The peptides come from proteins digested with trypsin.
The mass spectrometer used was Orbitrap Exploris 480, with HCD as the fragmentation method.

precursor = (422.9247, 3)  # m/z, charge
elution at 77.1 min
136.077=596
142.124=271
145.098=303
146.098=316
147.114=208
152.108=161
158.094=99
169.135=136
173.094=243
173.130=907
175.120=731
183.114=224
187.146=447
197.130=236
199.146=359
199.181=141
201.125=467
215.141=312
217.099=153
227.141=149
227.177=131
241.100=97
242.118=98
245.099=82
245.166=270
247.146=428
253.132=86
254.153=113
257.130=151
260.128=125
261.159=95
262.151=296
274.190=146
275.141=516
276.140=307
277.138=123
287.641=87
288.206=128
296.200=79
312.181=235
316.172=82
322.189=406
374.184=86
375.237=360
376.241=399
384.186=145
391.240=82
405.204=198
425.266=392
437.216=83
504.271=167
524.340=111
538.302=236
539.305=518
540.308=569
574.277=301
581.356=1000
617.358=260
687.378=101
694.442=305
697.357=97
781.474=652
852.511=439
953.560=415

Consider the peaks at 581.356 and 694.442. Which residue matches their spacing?
The gap comes to 113.086. The residue that fits is leucine or isoleucine (L/I), residue mass 113.084.

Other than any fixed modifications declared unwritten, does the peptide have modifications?
Negative.

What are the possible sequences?
LTVTASLGVIHR [confident, 99%]

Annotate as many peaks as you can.
y5 (581.356), y1 (175.120), y7 (781.474), a2 (187.146), y8 (852.511), y9 (953.560), y3 (425.266), b2 (215.141), y6 (694.442), b2-H2O (197.130), y2 (312.181), internal TAS (260.128), y4 (524.340), y1-NH3 (158.094), y7^2 (391.240), b3-H2O (296.200)

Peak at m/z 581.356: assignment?
The peak at m/z 581.356 is y5: the last 5 residues (GVIHR), charge 1+.